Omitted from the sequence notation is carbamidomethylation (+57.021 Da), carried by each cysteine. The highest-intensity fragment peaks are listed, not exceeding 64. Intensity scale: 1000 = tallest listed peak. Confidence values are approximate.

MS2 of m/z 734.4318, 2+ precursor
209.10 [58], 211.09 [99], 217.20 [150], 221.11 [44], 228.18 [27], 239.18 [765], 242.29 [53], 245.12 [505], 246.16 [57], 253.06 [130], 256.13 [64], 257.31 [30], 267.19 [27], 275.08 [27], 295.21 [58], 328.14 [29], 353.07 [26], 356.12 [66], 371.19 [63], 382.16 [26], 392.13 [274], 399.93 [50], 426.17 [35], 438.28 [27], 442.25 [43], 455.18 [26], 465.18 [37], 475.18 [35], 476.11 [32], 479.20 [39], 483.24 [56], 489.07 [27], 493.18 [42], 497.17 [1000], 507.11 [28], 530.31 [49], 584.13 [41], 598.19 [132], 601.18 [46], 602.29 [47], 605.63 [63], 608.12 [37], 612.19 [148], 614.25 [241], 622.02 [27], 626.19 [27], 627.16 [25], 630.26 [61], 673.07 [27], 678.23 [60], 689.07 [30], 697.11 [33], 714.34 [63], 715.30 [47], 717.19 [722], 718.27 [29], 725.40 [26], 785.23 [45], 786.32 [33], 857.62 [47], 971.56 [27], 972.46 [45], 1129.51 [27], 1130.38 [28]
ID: IKPGTDAALANGLVK (prob. 0.99)
PTMs: none; Matched intensity: 27%; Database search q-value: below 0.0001; From protein: Assimilatory nitrate reductase catalytic subunit (nasC, P42434); Location: 233-247; Residues the ladder does not order: I1-K2, G4-T5, N11-K15
Peak annotations:
228.18	y2-18
242.29	b2
479.20	b5-18
497.17	b5
530.31	y5
601.18	y6
612.19	b6
614.25	y13(2+)
714.34	y7
971.56	y10
1129.51	y12

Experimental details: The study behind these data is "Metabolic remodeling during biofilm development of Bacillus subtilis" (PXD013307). Sample origin: Bacillus subtilis subsp. subtilis NCIB 3610 = ATCC 6051 = DSM 10. Peptides were produced with trypsin as the protease. Fragmentation technique: HCD. Fragment tolerance: 0.5 m/z.